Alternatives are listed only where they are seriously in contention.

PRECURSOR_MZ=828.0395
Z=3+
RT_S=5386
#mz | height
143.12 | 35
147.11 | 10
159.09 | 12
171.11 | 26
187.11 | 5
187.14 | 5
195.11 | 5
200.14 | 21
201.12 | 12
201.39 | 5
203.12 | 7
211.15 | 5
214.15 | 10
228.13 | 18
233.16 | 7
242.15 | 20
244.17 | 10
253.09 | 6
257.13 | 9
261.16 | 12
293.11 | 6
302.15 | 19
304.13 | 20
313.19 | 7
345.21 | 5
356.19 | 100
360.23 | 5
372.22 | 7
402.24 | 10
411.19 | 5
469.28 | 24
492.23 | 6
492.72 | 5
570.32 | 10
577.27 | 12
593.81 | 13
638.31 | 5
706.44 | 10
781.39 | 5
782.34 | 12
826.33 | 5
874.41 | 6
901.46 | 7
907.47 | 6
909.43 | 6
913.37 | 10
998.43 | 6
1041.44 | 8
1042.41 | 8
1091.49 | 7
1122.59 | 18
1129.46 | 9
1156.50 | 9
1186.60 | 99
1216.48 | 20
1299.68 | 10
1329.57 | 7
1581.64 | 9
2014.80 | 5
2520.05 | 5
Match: AVMVSHYIHDLSSEMFN(-nh3)EFDK (prob. 70%)
Fragment matches:
143.12 a2+
147.11 y1+
171.11 b2+
302.15 b3+
577.27 b10++
782.34 y6+
901.46 b8+
913.37 y7+
1041.44 y17++
1042.41 y8+
1129.46 y9+
1156.50 y19++
1216.48 y10+
1329.57 y11+
1581.64 y13+

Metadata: Material from Bos taurus was analysed. Experimental condition: material: anterior pituitary; time: 21 weeks of age. Protease: trypsin. The instrument was Q Exactive HF, and the fragmentation method was HCD.